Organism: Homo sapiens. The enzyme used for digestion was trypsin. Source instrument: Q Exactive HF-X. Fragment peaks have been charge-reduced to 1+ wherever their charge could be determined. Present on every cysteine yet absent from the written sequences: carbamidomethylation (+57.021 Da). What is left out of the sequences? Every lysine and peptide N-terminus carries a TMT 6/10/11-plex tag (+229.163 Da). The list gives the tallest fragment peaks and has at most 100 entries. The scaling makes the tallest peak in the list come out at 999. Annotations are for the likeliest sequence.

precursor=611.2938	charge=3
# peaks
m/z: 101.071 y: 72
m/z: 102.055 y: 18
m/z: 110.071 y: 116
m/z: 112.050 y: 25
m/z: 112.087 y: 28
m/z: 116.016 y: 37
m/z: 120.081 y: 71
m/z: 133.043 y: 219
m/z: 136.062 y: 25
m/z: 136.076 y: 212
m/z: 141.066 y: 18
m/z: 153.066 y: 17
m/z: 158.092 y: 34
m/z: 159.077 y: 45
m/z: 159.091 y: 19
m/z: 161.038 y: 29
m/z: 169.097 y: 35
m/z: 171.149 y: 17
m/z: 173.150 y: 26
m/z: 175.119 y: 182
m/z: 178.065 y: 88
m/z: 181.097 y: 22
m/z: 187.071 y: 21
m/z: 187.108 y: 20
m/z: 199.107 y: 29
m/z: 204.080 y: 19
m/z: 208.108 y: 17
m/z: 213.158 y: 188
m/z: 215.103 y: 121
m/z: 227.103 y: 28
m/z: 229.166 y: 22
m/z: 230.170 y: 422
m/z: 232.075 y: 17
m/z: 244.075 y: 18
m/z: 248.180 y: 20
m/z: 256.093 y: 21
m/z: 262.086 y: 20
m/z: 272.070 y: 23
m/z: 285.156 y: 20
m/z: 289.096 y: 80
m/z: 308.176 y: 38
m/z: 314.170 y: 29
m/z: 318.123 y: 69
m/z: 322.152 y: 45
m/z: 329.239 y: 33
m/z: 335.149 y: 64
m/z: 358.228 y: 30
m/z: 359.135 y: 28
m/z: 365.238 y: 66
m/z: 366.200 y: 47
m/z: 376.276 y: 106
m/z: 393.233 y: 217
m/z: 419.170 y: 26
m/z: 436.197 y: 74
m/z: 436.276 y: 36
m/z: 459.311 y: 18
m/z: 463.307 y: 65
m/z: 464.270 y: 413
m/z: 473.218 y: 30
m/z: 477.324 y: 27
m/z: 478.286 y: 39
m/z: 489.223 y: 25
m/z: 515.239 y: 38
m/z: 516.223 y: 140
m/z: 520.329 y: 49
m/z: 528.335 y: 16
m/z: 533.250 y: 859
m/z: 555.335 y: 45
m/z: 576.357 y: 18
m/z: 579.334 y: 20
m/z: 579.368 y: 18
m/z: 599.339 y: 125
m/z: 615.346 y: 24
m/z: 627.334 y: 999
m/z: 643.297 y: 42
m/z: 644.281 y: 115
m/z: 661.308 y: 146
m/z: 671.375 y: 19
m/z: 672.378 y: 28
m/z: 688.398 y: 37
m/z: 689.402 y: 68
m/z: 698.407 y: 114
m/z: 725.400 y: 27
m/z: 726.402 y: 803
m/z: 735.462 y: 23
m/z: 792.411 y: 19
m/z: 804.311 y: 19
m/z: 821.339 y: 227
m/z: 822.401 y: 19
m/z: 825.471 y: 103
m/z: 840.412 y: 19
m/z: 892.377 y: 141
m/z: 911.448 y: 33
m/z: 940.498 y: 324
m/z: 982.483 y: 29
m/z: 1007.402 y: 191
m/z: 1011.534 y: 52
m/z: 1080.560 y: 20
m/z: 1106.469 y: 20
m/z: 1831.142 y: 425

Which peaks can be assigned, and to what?
ion	m/z
y1 +R	175.119
y2 +C	335.149
y3 +T	436.197
y4 +P	533.250
y5 +Q	661.308
y6 +C	821.339
y7 +A	892.377
y8 +D	1007.402
y9 +V	1106.469
b1 +Y	393.233
b2 +A	464.270
b3 +Y	627.334
b4 +V	726.402
b5 +V	825.471
b6 +D	940.498
b7 +A	1011.534
y1-NH3	158.092
y2-NH3	318.123
y3-NH3	419.170
y4-H2O	515.239
y4-NH3	516.223
y5-H2O	643.297
y5-NH3	644.281
y5-H2O^2	322.152
y6-NH3	804.311
a1	365.238
a2	436.276
a3	599.339
a4	698.407
internal-DA-CO	159.077
internal-PT-H2O	181.097
internal-DA	187.071
internal-VD-CO	187.108
internal-PT	199.107
internal-AC-CO	204.080
internal-VD	215.103
internal-AC	232.075
internal-TC-H2O	244.075
internal-TC	262.086
internal-CQ	289.096
internal-VVD	314.170
internal-PTC	359.135
imm Q	101.071
imm R-NH3	112.087
imm C(cam)	133.043
imm Y	136.076
tag ion	230.170

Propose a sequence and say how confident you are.
YAYVVDACQPTCR, 0.99

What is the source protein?
Mucin-5B (MUC5B, Q9HC84), residues 701 to 713.

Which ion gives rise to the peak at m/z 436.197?
m/z 436.197: y3, the last 3 residues (TCR), charge 1+.

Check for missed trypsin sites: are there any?
No, none.